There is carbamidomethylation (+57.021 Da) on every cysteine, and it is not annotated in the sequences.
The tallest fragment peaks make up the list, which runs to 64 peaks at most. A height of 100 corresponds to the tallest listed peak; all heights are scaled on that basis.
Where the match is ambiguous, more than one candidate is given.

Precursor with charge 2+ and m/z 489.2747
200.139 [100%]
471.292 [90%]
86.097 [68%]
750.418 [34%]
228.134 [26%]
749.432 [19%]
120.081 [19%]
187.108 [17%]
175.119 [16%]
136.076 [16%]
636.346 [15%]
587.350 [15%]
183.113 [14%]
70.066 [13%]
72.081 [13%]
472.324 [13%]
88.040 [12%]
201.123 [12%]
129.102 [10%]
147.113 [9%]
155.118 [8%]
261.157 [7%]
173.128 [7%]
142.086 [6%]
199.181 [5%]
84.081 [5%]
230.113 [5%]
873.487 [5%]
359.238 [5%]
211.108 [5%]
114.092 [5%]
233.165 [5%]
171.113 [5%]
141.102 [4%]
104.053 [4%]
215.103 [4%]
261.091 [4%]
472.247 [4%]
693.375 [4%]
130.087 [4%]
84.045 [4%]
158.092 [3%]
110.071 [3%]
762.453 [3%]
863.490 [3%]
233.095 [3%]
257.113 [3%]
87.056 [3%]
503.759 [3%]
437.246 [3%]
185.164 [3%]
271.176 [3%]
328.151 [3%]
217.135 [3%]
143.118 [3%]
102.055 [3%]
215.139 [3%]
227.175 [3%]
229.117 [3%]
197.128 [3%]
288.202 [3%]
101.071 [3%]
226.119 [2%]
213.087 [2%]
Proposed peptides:
- NLYDIAIR (99%)
Mods: none
Chemical formula: C44H72N12O13
Theoretical neutral mass: 976.5342 Da
Bond coverage: 7 of 7
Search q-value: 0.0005
Source protein: Vacuolar protein sorting-associated protein 11 homolog (PSYICH_LOCUS8532, A0A9P0GCG3)
Organism: Psylliodes chrysocephalus
Neutral mass: 976.535 Da
Residues whose order the peaks leave open: none
Fragment annotation:
200.139 [100%] = a2
471.292 [90%] = unassigned
86.097 [68%] = imm. L/I
750.418 [34%] = y6
228.134 [26%] = b2
749.432 [19%] = unassigned
120.081 [19%] = unassigned
187.108 [17%] = unassigned
175.119 [16%] = y1
136.076 [16%] = imm. Y
636.346 [15%] = unassigned
587.350 [15%] = y5
183.113 [14%] = unassigned
70.066 [13%] = unassigned
72.081 [13%] = unassigned
472.324 [13%] = y4
88.040 [12%] = imm. D
201.123 [12%] = internal DI-28
129.102 [10%] = unassigned
147.113 [9%] = unassigned
155.118 [8%] = unassigned
261.157 [7%] = unassigned
173.128 [7%] = unassigned
142.086 [6%] = unassigned
199.181 [5%] = unassigned
84.081 [5%] = unassigned
230.113 [5%] = unassigned
873.487 [5%] = unassigned
359.238 [5%] = y3
211.108 [5%] = b2-17
114.092 [5%] = unassigned
233.165 [5%] = unassigned
171.113 [5%] = unassigned
141.102 [4%] = unassigned
104.053 [4%] = unassigned
215.103 [4%] = unassigned
261.091 [4%] = unassigned
472.247 [4%] = unassigned
693.375 [4%] = unassigned
130.087 [4%] = unassigned
84.045 [4%] = unassigned
158.092 [3%] = y1-17
110.071 [3%] = unassigned
762.453 [3%] = unassigned
863.490 [3%] = y7
233.095 [3%] = unassigned
257.113 [3%] = unassigned
87.056 [3%] = a1
503.759 [3%] = unassigned
437.246 [3%] = unassigned
185.164 [3%] = unassigned
271.176 [3%] = y2-17
328.151 [3%] = unassigned
217.135 [3%] = unassigned
143.118 [3%] = unassigned
102.055 [3%] = unassigned
215.139 [3%] = unassigned
227.175 [3%] = unassigned
229.117 [3%] = internal DI
197.128 [3%] = unassigned
288.202 [3%] = y2
101.071 [3%] = unassigned
226.119 [2%] = unassigned
213.087 [2%] = unassigned

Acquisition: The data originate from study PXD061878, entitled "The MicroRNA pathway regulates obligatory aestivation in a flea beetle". Species sampled: Psylliodes chrysocephalus. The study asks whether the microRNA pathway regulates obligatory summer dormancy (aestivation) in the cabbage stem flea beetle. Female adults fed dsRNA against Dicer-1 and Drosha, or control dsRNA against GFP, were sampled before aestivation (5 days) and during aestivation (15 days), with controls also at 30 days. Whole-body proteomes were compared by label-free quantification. Recorded for this sample: material: whole body, adult females (pool of 4). The enzyme used for digestion was trypsin. Fragmentation by HCD; spectra measured on Q Exactive.